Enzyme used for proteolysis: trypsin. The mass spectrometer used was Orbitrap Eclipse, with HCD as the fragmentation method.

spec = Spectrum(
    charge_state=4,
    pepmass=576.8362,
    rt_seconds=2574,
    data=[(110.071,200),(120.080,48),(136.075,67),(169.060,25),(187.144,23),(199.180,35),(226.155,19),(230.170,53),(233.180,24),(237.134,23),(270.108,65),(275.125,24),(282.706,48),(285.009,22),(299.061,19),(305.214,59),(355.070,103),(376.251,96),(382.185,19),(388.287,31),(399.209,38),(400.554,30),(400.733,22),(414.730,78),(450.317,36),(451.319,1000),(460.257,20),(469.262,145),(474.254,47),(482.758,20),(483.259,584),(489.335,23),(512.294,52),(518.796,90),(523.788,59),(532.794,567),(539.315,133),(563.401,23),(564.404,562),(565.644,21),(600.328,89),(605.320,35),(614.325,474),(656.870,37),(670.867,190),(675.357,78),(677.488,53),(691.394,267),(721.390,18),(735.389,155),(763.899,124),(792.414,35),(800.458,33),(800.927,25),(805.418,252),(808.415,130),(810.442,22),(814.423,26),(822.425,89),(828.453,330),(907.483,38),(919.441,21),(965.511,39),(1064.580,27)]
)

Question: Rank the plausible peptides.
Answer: [TMTpro]-ALSDHHVYLEGTLLK[TMTpro]
Estimated probability: 99%
Also possible: none

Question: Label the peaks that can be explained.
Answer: 451.319 is y1, 564.404 is y2, 282.706 is y2^2+, 677.488 is y3, 376.251 is b1, 489.335 is b2, 691.394 is b4, 828.453 is b5, 414.730 is b5^2+, 965.511 is b6, 483.259 is b6^2+, 1064.580 is b7, 532.794 is b7^2+, 614.325 is b8^2+, 670.867 is b9^2+, 735.389 is b10^2+, 763.899 is b11^2+, 814.423 is b12^2+, 810.442 is b5-H2O, 474.254 is b6-H2O^2+, 523.788 is b7-H2O^2+, 605.320 is b8-H2O^2+, 805.418 is b12-H2O^2+, 800.458 is a5, 237.134 is HV internal, 275.125 is HH internal, 110.071 is Imm-H, 136.075 is Imm-Y, 305.214 is cleaved tag

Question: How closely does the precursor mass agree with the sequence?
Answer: The error is +1.0 ppm relative to the theoretical m/z of 576.8356.